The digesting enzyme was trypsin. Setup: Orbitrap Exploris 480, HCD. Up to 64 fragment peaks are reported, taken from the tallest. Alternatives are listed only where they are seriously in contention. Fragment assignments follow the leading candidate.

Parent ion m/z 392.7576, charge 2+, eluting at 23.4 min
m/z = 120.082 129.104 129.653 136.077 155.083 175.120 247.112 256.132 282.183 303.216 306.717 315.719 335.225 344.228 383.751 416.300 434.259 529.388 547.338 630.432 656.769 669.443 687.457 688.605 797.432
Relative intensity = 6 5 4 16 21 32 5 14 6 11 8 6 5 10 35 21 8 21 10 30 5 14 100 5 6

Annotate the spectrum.
y1 = 175.12; y2 = 303.22; y3 = 416.30; y4 = 529.39; y5 = 630.43; y5 2+ = 315.72; y6 = 687.46; y6 2+ = 344.23; b2 = 155.08; b3 = 256.13; y5-H2O 2+ = 306.72; y6-H2O = 669.44; y6-H2O 2+ = 335.23; p-H2O 2+ = 383.75

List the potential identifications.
{"PGTLLKR": 0.99}

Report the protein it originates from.
Acyl-CoA dehydrogenase member 9, mitochondrial (DEACI_1578, A0A8S0VX65), residues 414 to 420.

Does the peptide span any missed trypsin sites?
Yes, 1; the enzyme did not cut after K6.

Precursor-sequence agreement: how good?
Calculated m/z: 392.7556; error: +5.1 ppm.